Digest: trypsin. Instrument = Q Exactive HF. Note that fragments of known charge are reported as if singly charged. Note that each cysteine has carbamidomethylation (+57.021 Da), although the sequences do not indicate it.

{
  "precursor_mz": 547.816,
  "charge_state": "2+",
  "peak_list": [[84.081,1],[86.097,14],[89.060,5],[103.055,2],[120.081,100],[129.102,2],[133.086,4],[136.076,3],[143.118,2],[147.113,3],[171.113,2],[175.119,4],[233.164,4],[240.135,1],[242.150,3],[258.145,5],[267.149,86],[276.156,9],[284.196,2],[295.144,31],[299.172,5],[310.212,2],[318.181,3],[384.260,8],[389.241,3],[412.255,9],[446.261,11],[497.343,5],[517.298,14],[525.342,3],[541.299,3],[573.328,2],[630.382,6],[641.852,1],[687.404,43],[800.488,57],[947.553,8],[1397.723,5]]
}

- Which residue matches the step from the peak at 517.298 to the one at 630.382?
  The residue mass of leucine or isoleucine (L/I) is 113.084, which matches the gap of 113.084.

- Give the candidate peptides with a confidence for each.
  FFLGLAGIEK - 99%

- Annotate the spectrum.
  y1 +K = 147.11, y2 +E = 276.16, y3 +I = 389.24, y4 +G = 446.26, y5 +A = 517.30, y6 +L = 630.38, y7 +G = 687.40, y8 +L = 800.49, y9 +F = 947.55, b2 +FF = 295.14, y1-H2O = 129.10, y2-H2O = 258.15, a2 = 267.15, int(LG-CO) = 143.12, int(LG) = 171.11, int(GLA) = 242.15, int(LGL) = 284.20, int(GLAG) = 299.17, int(FLG) = 318.18, imm K-NH3 = 84.08, imm L/I = 86.10, imm F = 120.08

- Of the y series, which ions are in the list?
  y1, y2, y3, y4, y5, y6, y7, y8 and y9.

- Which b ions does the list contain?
  b2.

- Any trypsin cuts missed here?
  Zero missed sites.